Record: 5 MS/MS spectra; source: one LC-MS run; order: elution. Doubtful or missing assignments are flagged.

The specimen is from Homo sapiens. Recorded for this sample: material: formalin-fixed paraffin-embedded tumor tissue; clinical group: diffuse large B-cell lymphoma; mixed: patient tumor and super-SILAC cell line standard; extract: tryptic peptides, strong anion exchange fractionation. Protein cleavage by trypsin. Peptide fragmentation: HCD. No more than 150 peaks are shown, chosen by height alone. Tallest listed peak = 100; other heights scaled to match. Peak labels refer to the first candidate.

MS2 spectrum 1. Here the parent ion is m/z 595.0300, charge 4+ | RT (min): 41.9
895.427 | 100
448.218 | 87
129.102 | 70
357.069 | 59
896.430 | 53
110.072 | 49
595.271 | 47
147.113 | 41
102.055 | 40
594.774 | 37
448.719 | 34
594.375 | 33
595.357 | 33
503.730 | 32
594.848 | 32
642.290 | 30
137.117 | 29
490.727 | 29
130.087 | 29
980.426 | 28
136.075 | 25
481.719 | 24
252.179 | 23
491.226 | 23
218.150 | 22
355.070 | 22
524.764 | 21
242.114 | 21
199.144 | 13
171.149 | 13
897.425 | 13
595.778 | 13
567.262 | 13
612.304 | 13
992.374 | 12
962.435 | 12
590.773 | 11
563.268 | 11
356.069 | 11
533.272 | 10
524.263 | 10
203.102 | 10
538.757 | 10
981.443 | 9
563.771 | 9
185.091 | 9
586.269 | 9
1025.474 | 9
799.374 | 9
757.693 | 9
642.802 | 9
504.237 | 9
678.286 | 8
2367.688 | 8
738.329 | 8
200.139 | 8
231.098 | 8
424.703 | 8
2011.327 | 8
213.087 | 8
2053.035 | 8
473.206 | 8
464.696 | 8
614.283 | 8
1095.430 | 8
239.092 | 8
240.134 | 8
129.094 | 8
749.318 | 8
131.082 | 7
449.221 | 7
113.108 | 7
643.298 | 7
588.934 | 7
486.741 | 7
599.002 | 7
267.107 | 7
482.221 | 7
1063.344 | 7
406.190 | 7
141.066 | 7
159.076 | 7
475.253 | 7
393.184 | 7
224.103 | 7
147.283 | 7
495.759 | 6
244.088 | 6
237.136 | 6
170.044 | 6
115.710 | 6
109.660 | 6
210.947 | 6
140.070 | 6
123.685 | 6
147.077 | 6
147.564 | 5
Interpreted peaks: 147.11 y1 +K, 218.15 y2 +A, 475.25 y4 +QE, 612.30 y5 +H, 895.43 y8 +PGE, 448.22 y8++, 563.27 y10++ +TE, 642.29 y12++ +GT, 980.43 b8, 490.73 b8++, 588.93 b16+++, 129.10 y1-H2O, 130.09 y1-NH3, 200.14 y2-H2O, 503.73 y9-H2O++, 240.13 b2-H2O, 424.70 b7-H2O++, 962.44 b8-H2O, 481.72 b8-H2O++, 538.76 b9-NH3++, 567.26 b10-NH3++, 102.06 a1, 131.08 int. GT-CO, 141.07 int. GT-H2O, 159.08 int. GT, 185.09 int. TT-H2O, 203.10 int. TT, 213.09 int. TE-H2O, 231.10 int. TE, 237.14 int. VH, 267.11 int. HE, 678.29 int. PGEHQE, 110.07 imm H, 448.72 y8++ M+1, 449.22 y8++ M+2, 482.22 b8-H2O++ M+1, 491.23 b8++ M+1, 563.77 y10++ M+1, 896.43 y8 M+1
Possible peptides:
- EKVHENENIGTTEPGEHQEAK via the M+1 peak, likely
- EKVHEN[Deamidated]ENIGTTEPGEHQEAK, long shot
Protein match: SPARC-like protein 1 (SPARCL1, Q14515)

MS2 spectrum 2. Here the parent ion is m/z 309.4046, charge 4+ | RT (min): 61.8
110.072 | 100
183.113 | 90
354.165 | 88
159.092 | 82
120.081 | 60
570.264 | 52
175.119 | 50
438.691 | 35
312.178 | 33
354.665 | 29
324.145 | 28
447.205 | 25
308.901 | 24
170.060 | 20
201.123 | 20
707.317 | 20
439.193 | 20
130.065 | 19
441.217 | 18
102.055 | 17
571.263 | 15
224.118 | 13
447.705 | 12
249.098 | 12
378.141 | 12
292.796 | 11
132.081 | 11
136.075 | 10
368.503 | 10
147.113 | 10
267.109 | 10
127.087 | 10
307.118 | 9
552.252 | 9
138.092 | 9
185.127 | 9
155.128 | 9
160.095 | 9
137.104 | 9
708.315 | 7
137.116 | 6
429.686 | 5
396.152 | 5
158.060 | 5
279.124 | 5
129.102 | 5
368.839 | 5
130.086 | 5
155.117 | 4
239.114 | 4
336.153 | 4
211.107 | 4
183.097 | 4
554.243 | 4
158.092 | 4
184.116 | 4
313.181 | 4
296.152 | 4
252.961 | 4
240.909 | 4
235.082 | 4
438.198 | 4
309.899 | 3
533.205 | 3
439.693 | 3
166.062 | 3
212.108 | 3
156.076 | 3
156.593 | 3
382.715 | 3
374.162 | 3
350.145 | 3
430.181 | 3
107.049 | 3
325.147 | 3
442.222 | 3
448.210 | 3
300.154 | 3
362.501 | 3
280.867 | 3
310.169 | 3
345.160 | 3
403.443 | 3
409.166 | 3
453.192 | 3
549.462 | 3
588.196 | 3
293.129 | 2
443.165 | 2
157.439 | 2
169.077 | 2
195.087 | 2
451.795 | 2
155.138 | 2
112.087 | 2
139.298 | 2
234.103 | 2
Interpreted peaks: 175.12 y1 +R, 312.18 y2 +H, 156.59 y2++, 441.22 y3 +E, 570.26 y4 +E, 707.32 y5 +H, 354.17 y5++, 447.21 y6++ +W, 158.09 y1-NH3, 212.11 y3-H2O++, 552.25 y4-H2O, 345.16 y5-H2O++, 438.20 y6-H2O++, 438.69 y6-NH3++, 239.11 int. HE-CO, 249.10 int. HE-H2O, 267.11 int. HE, 296.15 int. WH-CO, 324.15 int. WH, 378.14 int. HEE-H2O, 396.15 int. HEE, 102.06 imm E, 110.07 imm H, 112.09 imm R-NH3, 159.09 imm W, 160.10 imm W M+1, 313.18 y2 M+1, 325.15 int. WH M+1, 354.67 y5++ M+1, 439.19 y6-NH3++ M+1, 439.69 y6-NH3++ M+2, 442.22 y3 M+1, 447.71 y6++ M+1, 448.21 y6++ M+2, 571.26 y4 M+1, 708.32 y5 M+1
Possible peptides:
- IQ[Deamidated]VWHEEHR, near certain
PTMs: deamidation on Q2
Protein match: Moesin (MSN, P26038)

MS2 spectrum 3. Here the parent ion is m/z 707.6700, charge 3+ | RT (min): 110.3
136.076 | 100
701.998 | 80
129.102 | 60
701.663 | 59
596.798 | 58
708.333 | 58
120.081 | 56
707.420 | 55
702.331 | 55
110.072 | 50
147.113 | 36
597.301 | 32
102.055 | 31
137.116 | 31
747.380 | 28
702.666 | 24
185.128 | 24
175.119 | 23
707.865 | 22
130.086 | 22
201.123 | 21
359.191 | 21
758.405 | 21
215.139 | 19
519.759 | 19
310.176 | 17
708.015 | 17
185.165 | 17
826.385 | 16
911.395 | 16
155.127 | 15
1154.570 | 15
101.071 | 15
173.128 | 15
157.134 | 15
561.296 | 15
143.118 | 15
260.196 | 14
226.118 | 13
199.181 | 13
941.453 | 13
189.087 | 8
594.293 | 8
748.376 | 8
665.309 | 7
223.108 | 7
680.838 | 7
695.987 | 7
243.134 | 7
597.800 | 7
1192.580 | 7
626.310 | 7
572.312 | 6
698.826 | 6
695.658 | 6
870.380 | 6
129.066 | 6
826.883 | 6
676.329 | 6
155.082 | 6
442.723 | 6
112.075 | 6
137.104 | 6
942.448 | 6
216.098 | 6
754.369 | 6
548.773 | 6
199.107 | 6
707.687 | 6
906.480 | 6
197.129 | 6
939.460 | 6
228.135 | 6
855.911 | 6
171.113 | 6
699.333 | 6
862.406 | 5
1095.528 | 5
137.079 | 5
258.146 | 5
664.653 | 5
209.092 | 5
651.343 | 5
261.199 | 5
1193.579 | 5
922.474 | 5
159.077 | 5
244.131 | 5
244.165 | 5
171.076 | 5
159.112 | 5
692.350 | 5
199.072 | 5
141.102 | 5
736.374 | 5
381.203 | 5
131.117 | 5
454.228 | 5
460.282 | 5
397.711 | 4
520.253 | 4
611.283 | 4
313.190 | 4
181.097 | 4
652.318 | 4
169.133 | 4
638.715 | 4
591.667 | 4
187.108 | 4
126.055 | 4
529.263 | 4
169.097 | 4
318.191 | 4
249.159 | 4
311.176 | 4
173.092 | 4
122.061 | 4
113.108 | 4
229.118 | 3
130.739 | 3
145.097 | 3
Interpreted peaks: 175.12 y1 +R, 561.30 y5, 747.38 y6 +W, 442.72 y7++ +H, 941.45 y8 +G, 519.76 y9++ +P, 1095.53 y10 +G, 1192.58 y11 +P, 596.80 y11++, 826.39 y15++, 664.65 y18+++ +PDK, 244.13 y4-NH3++, 652.32 y12-H2O++, 209.09 b2-H2O, 911.40 b8-H2O, 102.06 a1, 199.11 a2, 701.66 precursor-H2O+++, 110.07 imm H, 597.30 y11++ M+1, 597.80 y11++ M+2, 702.00 precursor-H2O+++ M+1, 702.33 precursor-H2O+++ M+2, 702.67 precursor-H2O+++ M+3, 826.88 y15++ M+1, 1193.58 y11 M+1
Possible peptides:
- EPDKGC[Carbamidomethyl]IEPGPGHWGELSR, near certain
PTMs: carbamidomethylation on C6
Protein match: Coiled-coil domain-containing protein 97 (CCDC97, Q96F63)

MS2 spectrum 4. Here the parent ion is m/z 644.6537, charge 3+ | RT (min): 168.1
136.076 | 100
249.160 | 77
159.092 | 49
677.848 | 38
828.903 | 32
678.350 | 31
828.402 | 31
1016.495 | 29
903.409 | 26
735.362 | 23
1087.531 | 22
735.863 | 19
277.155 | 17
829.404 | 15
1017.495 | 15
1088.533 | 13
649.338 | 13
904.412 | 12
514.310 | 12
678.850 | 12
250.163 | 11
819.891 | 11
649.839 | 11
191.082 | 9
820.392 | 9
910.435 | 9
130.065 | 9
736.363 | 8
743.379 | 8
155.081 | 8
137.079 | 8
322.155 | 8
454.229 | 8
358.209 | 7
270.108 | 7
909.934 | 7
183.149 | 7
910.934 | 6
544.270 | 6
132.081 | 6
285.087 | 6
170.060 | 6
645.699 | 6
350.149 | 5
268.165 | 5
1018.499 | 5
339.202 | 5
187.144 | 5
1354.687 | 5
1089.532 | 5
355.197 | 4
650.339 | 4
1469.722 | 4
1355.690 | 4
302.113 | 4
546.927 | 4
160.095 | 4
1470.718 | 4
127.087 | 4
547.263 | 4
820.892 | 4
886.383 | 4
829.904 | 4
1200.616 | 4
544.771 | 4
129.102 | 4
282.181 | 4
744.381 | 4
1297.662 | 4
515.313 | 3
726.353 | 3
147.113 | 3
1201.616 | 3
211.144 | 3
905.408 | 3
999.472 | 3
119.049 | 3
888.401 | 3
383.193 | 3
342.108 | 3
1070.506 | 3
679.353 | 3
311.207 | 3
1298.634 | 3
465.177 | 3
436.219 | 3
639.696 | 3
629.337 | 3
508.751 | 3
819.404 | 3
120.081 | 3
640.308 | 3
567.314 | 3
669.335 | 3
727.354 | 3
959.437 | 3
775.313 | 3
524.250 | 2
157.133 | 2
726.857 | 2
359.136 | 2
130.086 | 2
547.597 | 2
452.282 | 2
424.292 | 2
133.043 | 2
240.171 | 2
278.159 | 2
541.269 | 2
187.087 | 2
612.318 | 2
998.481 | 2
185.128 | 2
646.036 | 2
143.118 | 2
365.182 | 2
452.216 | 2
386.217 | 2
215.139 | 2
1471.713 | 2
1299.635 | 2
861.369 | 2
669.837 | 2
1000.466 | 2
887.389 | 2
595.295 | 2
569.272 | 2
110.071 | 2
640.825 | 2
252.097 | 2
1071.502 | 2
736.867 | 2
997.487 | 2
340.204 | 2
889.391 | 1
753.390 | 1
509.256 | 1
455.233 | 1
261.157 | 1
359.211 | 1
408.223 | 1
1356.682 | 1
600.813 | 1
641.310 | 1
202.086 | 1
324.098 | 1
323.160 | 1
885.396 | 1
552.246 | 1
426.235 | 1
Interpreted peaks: 147.11 y1 +K, 261.16 y2 +N, 358.21 y3 +P, 514.31 y4 +R, 629.34 y5 +D, 743.38 y6 +N, 903.41 y7 +C[Carbamidomethyl], 1016.50 y8 +L, 508.75 y8++, 1087.53 y9 +A, 544.27 y9++, 1200.62 y10 +L, 600.81 y10++, 1297.66 y11 +P, 649.34 y11++, 1354.69 y12 +G, 677.85 y12++, 1469.72 y13 +D, 735.36 y13++, 828.40 y14++ +W, 909.93 y15++ +Y, 277.16 b2 +IY, 129.10 y1-H2O, 130.09 y1-NH3, 726.35 y6-NH3, 885.40 y7-H2O, 886.38 y7-NH3, 998.48 y8-H2O, 999.47 y8-NH3, 1070.51 y9-NH3, 640.83 y11-NH3++, 669.34 y12-NH3++, 819.40 y14-H2O++, 819.89 y14-NH3++, 249.16 a2, 127.09 int. GP-CO, 155.08 int. GP, 157.13 int. LA-CO, 183.15 int. PL-CO, 185.13 int. LA, 211.14 int. PL, 268.17 int. GPL, 270.11 int. DGP, 282.18 int. PLA, 302.11 int. WD, 322.16 int. YW-CO, 339.20 int. GPLA, 350.15 int. YW, 359.14 int. WDG, 383.19 int. DGPL, 465.18 int. YWD, 133.04 imm C(cam), 136.08 imm Y, 159.09 imm W, 137.08 imm Y M+1, 160.10 imm W M+1, 250.16 a2 M+1, 278.16 b2 M+1, 323.16 int. YW-CO M+1, 340.20 int. GPLA M+1, 359.21 y3 M+1, 509.26 y8++ M+1, 515.31 y4 M+1, 544.77 y9++ M+1, 649.84 y11++ M+1, 650.34 y11++ M+2, 669.84 y12-NH3++ M+1, 678.35 y12++ M+1, 678.85 y12++ M+2, 679.35 y12++ M+3, 727.35 y6-NH3 M+1, 735.86 y13++ M+1, 736.36 y13++ M+2, 736.87 y13++ M+3, 744.38 y6 M+1, 820.39 y14-NH3++ M+1, 820.89 y14-NH3++ M+2, 828.90 y14++ M+1, 829.40 y14++ M+2, 829.90 y14++ M+3, 887.39 y7-NH3 M+1, 904.41 y7 M+1, 905.41 y7 M+2, 910.44 y15++ M+1, 910.93 y15++ M+2, 1000.47 y8-NH3 M+1, 1017.50 y8 M+1, 1018.50 y8 M+2, 1071.50 y9-NH3 M+1, 1088.53 y9 M+1, 1089.53 y9 M+2, 1201.62 y10 M+1, 1355.69 y12 M+1, 1356.68 y12 M+2, 1470.72 y13 M+1, 1471.71 y13 M+2
Possible peptides:
- IYWDGPLALC[Carbamidomethyl]NDRPNK, near certain
PTMs: carbamidomethylation on C10
Protein match: Interferon regulatory factor 4 (IRF4, Q15306)

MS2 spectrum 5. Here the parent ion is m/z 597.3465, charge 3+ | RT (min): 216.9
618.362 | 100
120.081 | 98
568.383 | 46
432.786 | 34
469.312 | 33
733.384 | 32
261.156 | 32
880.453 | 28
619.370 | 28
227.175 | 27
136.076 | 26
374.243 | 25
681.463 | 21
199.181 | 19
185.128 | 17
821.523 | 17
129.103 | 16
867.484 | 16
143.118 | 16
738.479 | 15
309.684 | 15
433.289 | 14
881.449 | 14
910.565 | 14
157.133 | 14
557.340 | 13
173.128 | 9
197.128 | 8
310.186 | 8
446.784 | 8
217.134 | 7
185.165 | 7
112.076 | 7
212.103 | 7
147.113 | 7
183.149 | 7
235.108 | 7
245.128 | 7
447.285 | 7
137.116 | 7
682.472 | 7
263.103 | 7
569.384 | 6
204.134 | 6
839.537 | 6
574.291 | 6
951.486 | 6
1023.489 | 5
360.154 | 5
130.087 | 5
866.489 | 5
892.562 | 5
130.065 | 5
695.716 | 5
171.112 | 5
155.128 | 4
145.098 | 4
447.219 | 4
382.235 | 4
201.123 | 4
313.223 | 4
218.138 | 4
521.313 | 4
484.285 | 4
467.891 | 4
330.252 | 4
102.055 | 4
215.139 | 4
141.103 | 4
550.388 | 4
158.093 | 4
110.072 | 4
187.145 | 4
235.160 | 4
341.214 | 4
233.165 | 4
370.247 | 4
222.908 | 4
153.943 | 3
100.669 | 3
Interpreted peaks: 147.11 y1 +K, 204.13 y2 +G, 261.16 y3 +G, 374.24 y4 +L, 521.31 y5 +F, 618.36 y6 +P, 309.68 y6++, 733.38 y7 +D, 880.45 y8 +F, 951.49 y9 +A, 341.21 b3 +[Acetyl]-GKL, 171.11 b3++, 469.31 b4 +K, 235.16 b4++, 568.38 b5 +V, 681.46 b6 +L, 738.48 b7 +G, 839.54 b8 +T, 910.57 b9 +A, 129.10 y1-H2O, 130.09 y1-NH3, 821.52 b8-H2O, 892.56 b9-H2O, 446.78 b9-H2O++, 313.22 a3, 217.13 int. PF-CO, 235.11 int. FD-CO, 245.13 int. PF, 263.10 int. FD, 360.15 int. FDP, 120.08 imm F, 310.19 y6++ M+1, 447.29 b9-H2O++ M+1, 569.38 b5 M+1, 619.37 y6 M+1, 682.47 b6 M+1, 881.45 y8 M+1
Possible peptides:
- [Acetyl]-GKLKVLGTAFDPFLGGK, near certain
PTMs: acetylation on the N-terminus
Protein match: Heat shock protein 105 kDa (HSPH1, Q92598)